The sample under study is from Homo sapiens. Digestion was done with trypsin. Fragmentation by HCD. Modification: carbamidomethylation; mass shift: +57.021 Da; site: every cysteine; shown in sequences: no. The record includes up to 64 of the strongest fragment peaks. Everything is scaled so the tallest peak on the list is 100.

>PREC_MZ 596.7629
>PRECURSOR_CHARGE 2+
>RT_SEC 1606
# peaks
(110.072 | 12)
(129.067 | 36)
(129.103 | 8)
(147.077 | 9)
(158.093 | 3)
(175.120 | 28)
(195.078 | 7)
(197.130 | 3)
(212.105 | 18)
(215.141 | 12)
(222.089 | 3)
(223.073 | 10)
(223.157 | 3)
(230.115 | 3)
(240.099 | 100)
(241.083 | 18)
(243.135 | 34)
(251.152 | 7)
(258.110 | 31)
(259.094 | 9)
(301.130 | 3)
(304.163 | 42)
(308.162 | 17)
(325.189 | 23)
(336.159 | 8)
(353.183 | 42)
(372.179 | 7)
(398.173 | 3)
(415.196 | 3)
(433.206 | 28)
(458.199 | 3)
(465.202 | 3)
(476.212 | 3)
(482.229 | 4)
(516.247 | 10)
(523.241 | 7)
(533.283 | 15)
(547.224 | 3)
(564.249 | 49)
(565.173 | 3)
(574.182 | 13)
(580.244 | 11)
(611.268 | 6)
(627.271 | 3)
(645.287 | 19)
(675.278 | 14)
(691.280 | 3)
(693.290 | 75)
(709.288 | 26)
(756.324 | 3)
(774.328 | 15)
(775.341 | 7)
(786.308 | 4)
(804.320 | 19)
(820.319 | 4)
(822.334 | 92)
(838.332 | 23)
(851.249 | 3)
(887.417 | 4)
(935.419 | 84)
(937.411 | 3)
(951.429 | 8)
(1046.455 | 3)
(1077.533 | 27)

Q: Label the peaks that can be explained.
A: y1-NH3+ at 158.09; y1+ at 175.12; int(LE-CO) at 215.14; a2+ at 230.12; b2-H2O+ at 240.10; b2-NH3+ at 241.08; int(LE) at 243.14; b2+ at 258.11; int(EE) at 259.09; y2+ at 304.16; b3-H2O+ at 353.18; int(LEE) at 372.18; y3-H2O+ at 415.20; y3+ at 433.21; b4-H2O+ at 482.23; y8-H2O++ at 523.24; y4-NH3+ at 547.22; y4+ at 564.25; b5-H2O+ at 611.27; y5-H2O+ at 675.28; y5+ at 693.29; y6-H2O+ at 804.32; y6+ at 822.33; y7+ at 935.42; y8-NH3+ at 1046.46

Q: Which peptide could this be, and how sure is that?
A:
1) EQLEEMEER, very strong, 99%

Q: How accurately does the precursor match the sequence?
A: Using the theoretical m/z of 596.7612, one obtains an error of +2.9 ppm.

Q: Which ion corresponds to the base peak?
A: The signal at m/z 240.099 is annotated b2-H2O+: the first 2 residues (EQ), charge 1+ after loss of water.

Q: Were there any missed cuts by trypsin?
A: None were missed.